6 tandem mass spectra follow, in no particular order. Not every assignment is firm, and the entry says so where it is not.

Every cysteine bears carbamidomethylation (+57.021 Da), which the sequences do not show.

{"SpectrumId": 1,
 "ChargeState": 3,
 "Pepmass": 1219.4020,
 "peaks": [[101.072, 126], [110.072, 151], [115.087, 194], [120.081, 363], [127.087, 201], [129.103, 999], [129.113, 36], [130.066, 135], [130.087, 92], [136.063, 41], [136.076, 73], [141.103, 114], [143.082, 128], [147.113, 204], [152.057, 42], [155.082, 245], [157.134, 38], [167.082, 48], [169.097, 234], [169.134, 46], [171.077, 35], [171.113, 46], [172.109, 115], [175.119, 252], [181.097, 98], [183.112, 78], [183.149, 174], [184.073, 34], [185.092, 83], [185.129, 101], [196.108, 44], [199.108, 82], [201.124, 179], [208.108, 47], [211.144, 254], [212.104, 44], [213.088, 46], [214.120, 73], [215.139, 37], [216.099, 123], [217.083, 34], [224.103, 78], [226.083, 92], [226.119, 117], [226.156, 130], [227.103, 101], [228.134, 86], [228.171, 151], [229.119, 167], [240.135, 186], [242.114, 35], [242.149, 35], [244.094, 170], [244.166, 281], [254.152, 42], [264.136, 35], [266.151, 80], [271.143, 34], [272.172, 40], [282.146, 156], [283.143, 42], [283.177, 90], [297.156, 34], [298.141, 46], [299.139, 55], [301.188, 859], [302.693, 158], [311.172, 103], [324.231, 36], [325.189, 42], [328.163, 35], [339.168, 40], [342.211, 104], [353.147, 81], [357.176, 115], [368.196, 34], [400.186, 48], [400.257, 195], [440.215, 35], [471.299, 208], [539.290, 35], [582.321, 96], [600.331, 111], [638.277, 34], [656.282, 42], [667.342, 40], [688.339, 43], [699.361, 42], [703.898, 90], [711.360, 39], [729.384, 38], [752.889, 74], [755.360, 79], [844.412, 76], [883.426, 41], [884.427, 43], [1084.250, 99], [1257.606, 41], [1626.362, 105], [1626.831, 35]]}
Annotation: none
Possible identities: unidentified

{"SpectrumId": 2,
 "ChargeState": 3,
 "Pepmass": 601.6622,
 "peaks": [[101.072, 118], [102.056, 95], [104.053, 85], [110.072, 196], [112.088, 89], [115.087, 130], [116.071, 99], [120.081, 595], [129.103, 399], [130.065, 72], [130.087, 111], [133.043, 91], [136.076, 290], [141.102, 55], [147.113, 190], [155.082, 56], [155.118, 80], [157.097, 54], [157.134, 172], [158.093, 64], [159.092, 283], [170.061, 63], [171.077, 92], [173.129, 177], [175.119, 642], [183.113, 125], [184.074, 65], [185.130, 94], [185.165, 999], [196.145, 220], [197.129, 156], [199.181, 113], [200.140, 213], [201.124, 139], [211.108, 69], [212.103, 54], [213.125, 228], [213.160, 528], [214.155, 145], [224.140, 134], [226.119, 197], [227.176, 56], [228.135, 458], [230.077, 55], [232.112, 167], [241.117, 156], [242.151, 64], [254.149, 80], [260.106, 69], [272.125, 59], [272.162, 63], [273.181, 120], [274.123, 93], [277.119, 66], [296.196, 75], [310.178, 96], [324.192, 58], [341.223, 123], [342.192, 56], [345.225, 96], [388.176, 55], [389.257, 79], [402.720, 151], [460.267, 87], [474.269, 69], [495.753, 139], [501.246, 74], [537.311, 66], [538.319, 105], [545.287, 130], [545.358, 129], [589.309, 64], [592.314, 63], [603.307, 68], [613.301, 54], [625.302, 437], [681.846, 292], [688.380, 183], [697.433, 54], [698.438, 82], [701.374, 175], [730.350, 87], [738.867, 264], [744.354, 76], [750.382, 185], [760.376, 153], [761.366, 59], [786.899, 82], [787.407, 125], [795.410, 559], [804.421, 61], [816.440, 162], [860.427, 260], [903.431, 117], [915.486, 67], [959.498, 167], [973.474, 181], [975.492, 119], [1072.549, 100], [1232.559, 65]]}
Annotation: none
Possible identities: none found

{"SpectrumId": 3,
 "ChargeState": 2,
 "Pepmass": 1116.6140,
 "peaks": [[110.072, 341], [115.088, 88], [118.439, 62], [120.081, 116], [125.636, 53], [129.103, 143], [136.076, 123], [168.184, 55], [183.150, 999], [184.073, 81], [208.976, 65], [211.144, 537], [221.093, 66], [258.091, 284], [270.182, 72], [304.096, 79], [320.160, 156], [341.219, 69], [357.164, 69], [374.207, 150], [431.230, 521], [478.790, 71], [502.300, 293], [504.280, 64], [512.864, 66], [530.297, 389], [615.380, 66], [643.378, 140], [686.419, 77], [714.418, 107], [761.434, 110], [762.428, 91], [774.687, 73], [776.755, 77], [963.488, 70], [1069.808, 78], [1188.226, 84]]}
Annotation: none
Possible identities: no confident match

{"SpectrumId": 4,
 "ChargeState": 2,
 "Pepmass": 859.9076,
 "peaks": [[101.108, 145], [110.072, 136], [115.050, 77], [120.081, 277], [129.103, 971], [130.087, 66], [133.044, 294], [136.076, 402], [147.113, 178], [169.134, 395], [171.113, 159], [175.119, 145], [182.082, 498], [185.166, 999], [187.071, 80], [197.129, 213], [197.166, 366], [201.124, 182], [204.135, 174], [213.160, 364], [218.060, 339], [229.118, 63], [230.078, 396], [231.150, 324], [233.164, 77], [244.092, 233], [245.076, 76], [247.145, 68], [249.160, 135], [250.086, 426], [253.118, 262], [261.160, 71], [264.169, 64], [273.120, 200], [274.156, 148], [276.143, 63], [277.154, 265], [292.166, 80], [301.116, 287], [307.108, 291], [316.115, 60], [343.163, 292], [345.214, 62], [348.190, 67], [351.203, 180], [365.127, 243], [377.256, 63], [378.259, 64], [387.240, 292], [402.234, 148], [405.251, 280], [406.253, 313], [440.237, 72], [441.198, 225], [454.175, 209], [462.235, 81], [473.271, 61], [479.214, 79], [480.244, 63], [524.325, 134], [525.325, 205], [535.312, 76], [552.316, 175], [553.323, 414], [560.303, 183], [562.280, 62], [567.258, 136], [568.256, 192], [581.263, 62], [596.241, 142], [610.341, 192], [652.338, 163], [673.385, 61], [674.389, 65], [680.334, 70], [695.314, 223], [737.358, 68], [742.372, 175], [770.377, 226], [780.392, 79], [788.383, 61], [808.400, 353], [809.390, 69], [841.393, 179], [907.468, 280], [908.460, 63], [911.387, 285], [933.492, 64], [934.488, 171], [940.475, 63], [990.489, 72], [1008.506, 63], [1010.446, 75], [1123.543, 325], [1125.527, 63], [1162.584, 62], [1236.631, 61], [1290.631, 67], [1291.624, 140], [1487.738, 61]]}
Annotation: y(1) +Y = 182.082, y(2) +A = 253.118, b(2) +LV = 213.160, b(7) = 680.334, b(8) +G = 737.358, b(9) +A = 808.400, b(10) +V = 907.468, b(11) +T = 1008.506, b(12) +D = 1123.543, b(12)++ = 562.280, b(13) +L = 1236.631, b(11)-H2O = 990.489, a(2) = 185.166, int. GGD = 230.078, int. GDA = 244.092, int. GGDA = 301.116, int. VGDA = 343.163, immonium H = 110.072, immonium Y = 136.076
Possible identities:
- LVGDASHGAVTDLGGDAY selected as M+1 | probable, 90%
Share of listed intensity explained: 28%

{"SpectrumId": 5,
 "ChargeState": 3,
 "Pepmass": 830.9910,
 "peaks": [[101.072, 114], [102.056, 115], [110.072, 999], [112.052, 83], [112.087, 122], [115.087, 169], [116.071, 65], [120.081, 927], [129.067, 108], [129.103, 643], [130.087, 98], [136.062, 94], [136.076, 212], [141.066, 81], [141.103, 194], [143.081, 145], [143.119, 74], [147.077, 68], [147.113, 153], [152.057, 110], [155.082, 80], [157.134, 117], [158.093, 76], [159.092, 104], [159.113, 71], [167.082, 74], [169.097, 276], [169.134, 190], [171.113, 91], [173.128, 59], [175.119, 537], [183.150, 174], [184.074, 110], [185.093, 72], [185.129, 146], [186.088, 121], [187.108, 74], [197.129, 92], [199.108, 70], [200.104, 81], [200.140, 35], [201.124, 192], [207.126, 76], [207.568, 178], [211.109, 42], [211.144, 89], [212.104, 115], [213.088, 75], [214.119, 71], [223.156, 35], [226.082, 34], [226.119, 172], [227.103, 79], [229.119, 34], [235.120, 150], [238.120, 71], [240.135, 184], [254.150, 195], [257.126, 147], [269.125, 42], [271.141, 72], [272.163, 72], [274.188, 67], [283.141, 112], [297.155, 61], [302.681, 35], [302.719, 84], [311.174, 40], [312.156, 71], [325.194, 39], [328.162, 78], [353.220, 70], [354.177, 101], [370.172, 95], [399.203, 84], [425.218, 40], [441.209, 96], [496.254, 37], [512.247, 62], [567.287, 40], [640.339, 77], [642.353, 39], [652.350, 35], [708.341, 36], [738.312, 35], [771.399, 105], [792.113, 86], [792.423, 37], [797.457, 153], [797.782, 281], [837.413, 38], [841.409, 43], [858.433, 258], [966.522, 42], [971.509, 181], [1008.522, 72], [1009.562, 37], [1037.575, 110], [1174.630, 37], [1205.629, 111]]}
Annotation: none
Possible identities: unknown

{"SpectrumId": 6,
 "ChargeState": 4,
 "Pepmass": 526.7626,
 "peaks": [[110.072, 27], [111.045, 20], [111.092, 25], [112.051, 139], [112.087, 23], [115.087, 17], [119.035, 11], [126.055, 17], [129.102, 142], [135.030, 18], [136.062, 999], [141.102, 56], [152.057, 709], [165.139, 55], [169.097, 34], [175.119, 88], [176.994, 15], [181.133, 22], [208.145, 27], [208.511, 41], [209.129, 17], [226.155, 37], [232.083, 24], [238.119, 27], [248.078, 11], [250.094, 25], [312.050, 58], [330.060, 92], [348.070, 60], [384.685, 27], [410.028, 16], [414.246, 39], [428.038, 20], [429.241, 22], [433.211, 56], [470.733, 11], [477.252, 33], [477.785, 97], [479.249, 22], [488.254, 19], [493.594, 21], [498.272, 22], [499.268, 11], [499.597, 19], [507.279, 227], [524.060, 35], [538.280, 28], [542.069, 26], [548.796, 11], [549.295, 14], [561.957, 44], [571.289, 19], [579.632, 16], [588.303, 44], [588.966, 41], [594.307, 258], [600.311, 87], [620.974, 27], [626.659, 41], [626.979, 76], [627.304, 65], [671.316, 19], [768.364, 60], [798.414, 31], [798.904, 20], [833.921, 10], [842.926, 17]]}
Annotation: none
Possible identities: not identified

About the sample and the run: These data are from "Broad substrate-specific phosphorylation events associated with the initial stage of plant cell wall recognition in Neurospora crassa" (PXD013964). Sample source (organism): Neurospora crassa. Digest: trypsin. Spectra were acquired on Q Exactive.